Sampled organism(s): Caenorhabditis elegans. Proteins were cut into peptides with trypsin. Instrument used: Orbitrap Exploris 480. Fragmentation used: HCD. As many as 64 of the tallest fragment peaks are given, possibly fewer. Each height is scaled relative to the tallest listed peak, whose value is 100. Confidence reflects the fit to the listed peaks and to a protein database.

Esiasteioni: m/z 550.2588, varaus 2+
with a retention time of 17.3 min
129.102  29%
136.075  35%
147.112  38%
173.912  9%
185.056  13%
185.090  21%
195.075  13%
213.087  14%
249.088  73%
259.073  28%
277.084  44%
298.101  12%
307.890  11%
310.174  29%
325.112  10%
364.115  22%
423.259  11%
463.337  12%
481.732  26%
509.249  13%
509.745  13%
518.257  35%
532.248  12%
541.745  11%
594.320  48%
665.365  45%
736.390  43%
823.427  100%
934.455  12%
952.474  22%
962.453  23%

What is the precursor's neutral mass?
Take the m/z, subtract 1.00728, multiply what remains by 2, and you get 1098.503 Da.

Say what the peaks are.
147.112 = y1 +K, 310.174 = y2 +Y, 423.259 = y3 +L, 594.320 = y5 +GN, 665.365 = y6 +A, 736.390 = y7 +A, 823.427 = y8 +S, 952.474 = y9 +E, 277.084 = b2 +M[Oxidation]E, 364.115 = b3 +S, 129.102 = y1-H2O, 934.455 = y9-H2O, 213.087 = b2-CH4SO, 259.073 = b2-H2O, 249.088 = a2, 518.257 = precursor-CH4SO++, 541.745 = precursor-NH3++, 136.075 = imm Y

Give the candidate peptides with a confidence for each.
M[Oxidation]ESAAGNLYK
Confidence: near certain, 99%

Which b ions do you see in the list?
b2 and b3.

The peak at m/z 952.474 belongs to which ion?
m/z 952.474 represents y9, namely the last 9 residues (ESAAGNLYK), charge 1+.

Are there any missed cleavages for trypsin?
Zero.

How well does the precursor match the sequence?
Error in ppm: +1.4 (calculated m/z 550.2581).